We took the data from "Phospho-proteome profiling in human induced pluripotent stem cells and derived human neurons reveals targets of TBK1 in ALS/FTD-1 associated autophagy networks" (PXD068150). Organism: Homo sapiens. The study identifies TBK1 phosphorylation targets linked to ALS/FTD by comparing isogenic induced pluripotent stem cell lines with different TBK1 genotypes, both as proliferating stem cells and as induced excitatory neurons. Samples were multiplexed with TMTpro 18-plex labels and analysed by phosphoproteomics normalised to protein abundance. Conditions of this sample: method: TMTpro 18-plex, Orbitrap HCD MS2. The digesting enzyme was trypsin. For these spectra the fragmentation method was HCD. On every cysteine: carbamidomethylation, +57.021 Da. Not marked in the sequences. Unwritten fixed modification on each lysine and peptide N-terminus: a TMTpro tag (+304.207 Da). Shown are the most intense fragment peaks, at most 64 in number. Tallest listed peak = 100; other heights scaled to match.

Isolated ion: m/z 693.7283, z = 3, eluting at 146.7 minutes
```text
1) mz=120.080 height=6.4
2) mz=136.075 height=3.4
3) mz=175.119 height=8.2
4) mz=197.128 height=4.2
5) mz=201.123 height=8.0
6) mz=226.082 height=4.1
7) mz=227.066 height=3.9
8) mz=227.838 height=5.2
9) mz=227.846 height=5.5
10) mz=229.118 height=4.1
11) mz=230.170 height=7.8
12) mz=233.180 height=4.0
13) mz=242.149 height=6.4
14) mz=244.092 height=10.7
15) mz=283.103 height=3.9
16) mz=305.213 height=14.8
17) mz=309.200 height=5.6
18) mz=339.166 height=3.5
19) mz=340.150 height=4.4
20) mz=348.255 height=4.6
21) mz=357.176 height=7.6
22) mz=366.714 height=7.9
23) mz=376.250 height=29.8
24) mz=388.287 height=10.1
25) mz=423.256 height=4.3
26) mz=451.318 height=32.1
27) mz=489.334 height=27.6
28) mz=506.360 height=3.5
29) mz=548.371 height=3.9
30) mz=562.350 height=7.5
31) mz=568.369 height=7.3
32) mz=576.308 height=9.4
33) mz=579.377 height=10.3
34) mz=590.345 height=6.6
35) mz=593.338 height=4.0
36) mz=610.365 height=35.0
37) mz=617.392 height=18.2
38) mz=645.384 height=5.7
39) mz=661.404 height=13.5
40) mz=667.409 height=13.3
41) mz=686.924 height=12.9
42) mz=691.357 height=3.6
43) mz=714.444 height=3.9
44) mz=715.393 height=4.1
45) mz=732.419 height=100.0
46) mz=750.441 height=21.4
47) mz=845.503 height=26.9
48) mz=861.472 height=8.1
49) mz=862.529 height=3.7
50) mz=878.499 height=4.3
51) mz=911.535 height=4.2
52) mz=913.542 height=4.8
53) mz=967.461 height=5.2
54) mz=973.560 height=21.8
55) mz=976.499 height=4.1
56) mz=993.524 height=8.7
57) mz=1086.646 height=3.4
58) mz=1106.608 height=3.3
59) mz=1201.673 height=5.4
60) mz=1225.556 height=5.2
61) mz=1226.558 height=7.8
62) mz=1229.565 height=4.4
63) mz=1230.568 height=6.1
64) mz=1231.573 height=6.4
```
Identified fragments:
451.318 → y_1
579.377 → y_2
750.441 → y_4
878.499 → y_5
993.524 → y_6
1106.608 → y_7
376.250 → b_1
489.334 → b_2
617.392 → b_3
732.419 → b_4
845.503 → b_5
973.560 → b_6
1086.646 → b_7
1201.673 → b_8
562.350 → y_2-17
861.472 → y_5-17
976.499 → y_6-17
715.393 → b_4-17
348.255 → a_1
201.123 → int DL-28
229.118 → int DL
242.149 → int LQ
244.092 → int QD
357.176 → int LQD
305.213 → intact tag
Best candidate: ALQDLQLDQGNQK (high)
Mods: only the fixed ones; Mass error: +0.7 ppm; Explained intensity: 60%; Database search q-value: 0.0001; Protein match: Leucine zipper transcription factor-like protein 1 (LZTFL1, Q9NQ48); Location: 188-200; Protein's organism: Homo sapiens; Measured neutral mass: 2078.163 Da; Residues the ladder does not order: G10-N11